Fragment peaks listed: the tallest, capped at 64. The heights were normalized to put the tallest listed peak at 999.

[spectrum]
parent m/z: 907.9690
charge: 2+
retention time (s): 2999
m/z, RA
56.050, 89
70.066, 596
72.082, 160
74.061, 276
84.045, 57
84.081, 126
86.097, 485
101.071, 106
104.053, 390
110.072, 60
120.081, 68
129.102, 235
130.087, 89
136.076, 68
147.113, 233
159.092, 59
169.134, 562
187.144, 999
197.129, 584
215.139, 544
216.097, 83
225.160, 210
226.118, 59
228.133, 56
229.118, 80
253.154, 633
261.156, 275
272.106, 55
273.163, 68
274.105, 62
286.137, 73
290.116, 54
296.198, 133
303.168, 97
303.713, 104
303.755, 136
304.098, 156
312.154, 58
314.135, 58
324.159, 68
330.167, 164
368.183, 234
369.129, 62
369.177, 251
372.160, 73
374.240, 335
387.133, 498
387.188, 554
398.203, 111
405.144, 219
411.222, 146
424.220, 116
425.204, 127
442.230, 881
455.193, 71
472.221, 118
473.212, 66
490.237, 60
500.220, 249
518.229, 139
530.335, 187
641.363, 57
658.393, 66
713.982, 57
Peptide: TLDGMPVVDTQQGVLNK 0.99
Modifications: none | Chemical formula: C77H131N21O27S | Mass error: -0.5 ppm | Share of listed intensity explained: 60% | Protein: Phage capsid-like C-terminal domain-containing protein (FTRO_0130200, A0A3F3HBW3) | Position in protein: 205-221
Fragment annotation:
ion	m/z
P immonium	70.07
V immonium	72.08
a1	74.06
Q-NH3 immonium	84.05
K-NH3 immonium	84.08
L/I immonium	86.10
Q immonium	101.07
M immonium	104.05
y1-H2O	129.10
y1-NH3	130.09
y1	147.11
a2	187.14
b2-H2O	197.13
b2	215.14
internal-LN	228.13
internal-LD	229.12
y2	261.16
internal-PVV	296.20
internal-DGM	304.10
b3-H2O	312.15
b3	330.17
b4-H2O	369.18
y3	374.24
b4	387.19
internal-PVVD	411.22
a5	490.24
b5-H2O	500.22
b5	518.23
y5	530.34
y6-NH3	641.36
y6	658.39

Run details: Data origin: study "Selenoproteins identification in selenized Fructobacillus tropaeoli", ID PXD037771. Sample from Fructobacillus tropaeoli. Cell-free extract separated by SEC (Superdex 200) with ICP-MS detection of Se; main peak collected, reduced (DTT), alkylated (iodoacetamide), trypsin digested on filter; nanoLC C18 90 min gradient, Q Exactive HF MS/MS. Experimental condition: strain: CRL 2034; material: cell-free extract; medium: MRSf; time: 24 h growth; extract: size-exclusion chromatography selenium peak fraction, trypsin digest. Proteolysis: trypsin. Fragmentation was carried out by HCD, with Q Exactive HF as the instrument.